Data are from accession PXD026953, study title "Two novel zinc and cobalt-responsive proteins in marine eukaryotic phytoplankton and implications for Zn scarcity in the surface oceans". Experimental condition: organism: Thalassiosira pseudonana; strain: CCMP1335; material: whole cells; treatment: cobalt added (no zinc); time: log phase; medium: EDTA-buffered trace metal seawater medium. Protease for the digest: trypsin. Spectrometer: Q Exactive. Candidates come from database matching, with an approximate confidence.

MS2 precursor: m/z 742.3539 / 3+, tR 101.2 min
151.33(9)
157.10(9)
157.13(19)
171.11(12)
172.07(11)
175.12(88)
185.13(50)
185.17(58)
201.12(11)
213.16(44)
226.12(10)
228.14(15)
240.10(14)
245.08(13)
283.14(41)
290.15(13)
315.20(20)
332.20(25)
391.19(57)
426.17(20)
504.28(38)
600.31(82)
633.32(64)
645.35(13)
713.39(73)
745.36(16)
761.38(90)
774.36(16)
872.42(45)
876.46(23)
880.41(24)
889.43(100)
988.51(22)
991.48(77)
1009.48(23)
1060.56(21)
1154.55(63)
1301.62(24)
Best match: VIFNGNNYDEAVQQELTDR (prob. 99%)
Theoretical neutral mass: 2224.0396 Da
Explained intensity: 50%
Protein: GS catalytic domain-containing protein (GLNN, B8CGK1)
Position in protein: 444-462
Precursor neutral mass: 2224.040 Da
What each peak is:
171.11 → internal-AV
172.07 → internal-NG
175.12 → y1
185.17 → a2
213.16 → b2
228.14 → internal-VQ
245.08 → internal-DE
290.15 → y2
391.19 → y3
504.28 → y4
633.32 → y5
761.38 → y6
872.42 → y7-NH3
889.43 → y7
988.51 → y8